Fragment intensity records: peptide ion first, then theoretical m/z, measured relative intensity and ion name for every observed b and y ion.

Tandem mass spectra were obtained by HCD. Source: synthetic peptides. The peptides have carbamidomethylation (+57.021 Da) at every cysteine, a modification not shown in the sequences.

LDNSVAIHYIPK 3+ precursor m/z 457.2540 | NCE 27
147.113 7 y1
229.118 47 b2
244.166 100 y2
329.190 12 y5²⁺
343.161 6 b3
357.250 10 y3
385.732 5 y6²⁺
421.250 19 y7²⁺
470.784 19 y8²⁺
507.256 1 b9²⁺
514.300 25 y9²⁺
520.313 13 y4
563.798 1 b10²⁺
571.322 64 y10²⁺
600.299 2 b6
628.835 88 y11²⁺
657.372 31 y5
770.456 22 y6
841.493 50 y7
940.561 13 y8
1013.505 26 b9
1027.594 10 y9

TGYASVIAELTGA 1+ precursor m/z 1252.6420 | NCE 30
159.076 10 b2
248.124 20 y3
322.140 22 b3
361.208 13 y4
393.177 43 b4
480.209 22 b5
579.277 100 b6
692.361 78 b7
763.398 43 b8
892.441 67 b9
1005.525 15 b10
1106.573 12 b11

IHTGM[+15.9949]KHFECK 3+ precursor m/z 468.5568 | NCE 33
147.113 35 y1
251.150 100 b2
307.143 67 y2
352.198 10 b3
360.660 45 y5²⁺
436.186 15 y3
498.225 5 y7²⁺
526.736 17 y8²⁺
549.263 5 b9²⁺
577.260 67 y9²⁺
583.254 55 y4
645.790 17 y10²⁺
720.313 37 y5
848.408 8 y6

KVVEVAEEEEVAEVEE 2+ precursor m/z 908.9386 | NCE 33
148.060 15 y1
228.171 3 b2
277.103 26 y2
327.239 11 b3
376.171 14 y3
456.282 12 b4
507.261 11 b9²⁺
555.350 33 b5
571.782 27 b10²⁺
621.317 15 b11²⁺
626.387 20 b6
656.835 8 b12²⁺
755.430 27 b7
835.412 6 b15²⁺
884.472 20 b8
1013.515 36 b9
1142.558 100 b10
1241.626 34 b11
1312.663 23 b12
1441.706 19 b13

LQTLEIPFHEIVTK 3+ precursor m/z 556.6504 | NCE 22
242.150 30 b2
343.198 4 b3
485.771 7 y8²⁺
542.313 7 y9²⁺
606.835 7 y10²⁺
663.377 12 y11²⁺
713.901 100 y12²⁺
726.414 1 y6
777.930 6 y13²⁺
970.536 10 y8
1212.662 1 y10

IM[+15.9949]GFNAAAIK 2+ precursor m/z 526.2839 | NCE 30
147.113 15 y1
260.197 8 y2
261.127 16 b2
318.148 4 b3
331.234 8 y3
402.271 6 y4
469.742 24 y9²⁺
473.308 6 y5
587.351 13 y6
734.420 7 y7
791.441 100 y8
938.476 25 y9

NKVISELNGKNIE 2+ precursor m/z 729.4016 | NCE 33
148.060 17 y1
243.145 75 b2
261.145 9 y2
342.214 100 b3
375.187 4 y3
455.298 36 b4
503.282 10 y4
542.330 8 b5
560.304 22 y5
599.333 6 b11²⁺
671.372 12 b6
674.347 6 y6
784.456 10 b7
898.499 3 b8
916.473 3 y8
955.521 4 b9
1003.505 8 y9
1083.616 4 b10
1116.589 10 y10
1215.658 7 y11

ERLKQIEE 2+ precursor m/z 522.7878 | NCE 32
148.060 34 y1
277.103 25 y2
286.151 21 b2
328.198 37 b5²⁺
384.740 38 b6²⁺
390.187 8 y3
399.235 17 b3
449.261 42 b7²⁺
458.267 36 y7²⁺
518.246 3 y4
527.330 83 b4
646.341 4 y5
655.389 100 b5
759.425 4 y6
768.473 55 b6
897.515 21 b7

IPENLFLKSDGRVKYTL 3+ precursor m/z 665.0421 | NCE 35
132.102 40 y1
211.144 27 b2
233.150 51 y2
340.187 8 b3
396.213 5 y3
418.753 47 y7²⁺
454.230 83 b4
519.783 9 y9²⁺
524.308 18 y4
567.314 11 b5
583.830 40 y10²⁺
623.376 5 y5
640.372 27 y11²⁺
685.875 4 b12²⁺
713.906 43 y12²⁺
770.448 18 y13²⁺
799.457 6 b14²⁺
827.466 63 b7
836.499 65 y7
891.991 54 y15²⁺
931.512 16 b16²⁺
940.517 70 y16²⁺
951.526 23 y8
1038.558 100 y9
1166.653 65 y10
1279.737 41 y11
1426.805 24 y12